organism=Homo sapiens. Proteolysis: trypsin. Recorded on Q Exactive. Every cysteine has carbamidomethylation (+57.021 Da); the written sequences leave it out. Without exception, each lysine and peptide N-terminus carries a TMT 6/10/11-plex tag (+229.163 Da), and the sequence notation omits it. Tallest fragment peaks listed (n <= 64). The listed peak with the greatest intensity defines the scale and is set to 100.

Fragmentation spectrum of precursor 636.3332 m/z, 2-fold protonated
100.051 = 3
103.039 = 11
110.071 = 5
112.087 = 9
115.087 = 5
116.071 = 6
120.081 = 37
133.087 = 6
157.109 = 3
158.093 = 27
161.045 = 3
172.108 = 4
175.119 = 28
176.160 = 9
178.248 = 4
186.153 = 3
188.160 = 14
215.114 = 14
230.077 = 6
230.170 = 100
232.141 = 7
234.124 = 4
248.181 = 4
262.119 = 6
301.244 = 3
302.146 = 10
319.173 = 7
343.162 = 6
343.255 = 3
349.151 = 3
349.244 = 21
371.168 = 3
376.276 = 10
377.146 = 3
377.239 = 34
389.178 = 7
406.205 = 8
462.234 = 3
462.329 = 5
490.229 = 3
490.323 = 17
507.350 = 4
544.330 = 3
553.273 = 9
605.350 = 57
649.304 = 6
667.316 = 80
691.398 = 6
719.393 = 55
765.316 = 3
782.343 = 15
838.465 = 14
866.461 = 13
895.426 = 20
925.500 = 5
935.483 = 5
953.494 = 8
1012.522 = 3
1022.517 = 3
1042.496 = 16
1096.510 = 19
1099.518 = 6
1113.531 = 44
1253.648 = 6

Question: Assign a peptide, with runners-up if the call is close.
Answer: {"FLDNFSSGR": "99%"}

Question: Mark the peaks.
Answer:
y_1	175.12
y_2	232.14
y_3	319.17
y_4	406.21
y_5	553.27
y_6	667.32
y_7	782.34
y_8	895.43
b_1	377.24
b_2	490.32
b_3	605.35
b_4	719.39
b_5	866.46
b_6	953.49
y_1-H2O	157.11
y_1-NH3	158.09
y_2-NH3	215.11
y_3-NH3	302.15
y_4-NH3	389.18
y_6-H2O	649.30
y_7-NH3	765.32
b_6-H2O	935.48
b_7-H2O	1022.52
a_1	349.24
a_2	462.33
a_4	691.40
a_5	838.47
a_6	925.50
DN internal	230.08
NF-CO internal	234.12
NF internal	262.12
LDN internal	343.16
NFS internal	349.15
DNF internal	377.15
LDNF internal	490.23
imm. R-NH3	112.09
imm. F	120.08
whole tag	230.17

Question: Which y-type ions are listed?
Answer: y1, y2, y3, y4, y5, y6, y7 and y8.

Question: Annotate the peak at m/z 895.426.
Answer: The peak at m/z 895.426 is y_8: the last 8 residues (LDNFSSGR), charge 1+.

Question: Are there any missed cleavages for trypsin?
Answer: No missed cleavages.

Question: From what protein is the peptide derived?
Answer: Phosphopantothenate--cysteine ligase (PPCS, Q9HAB8), residues 56 to 64.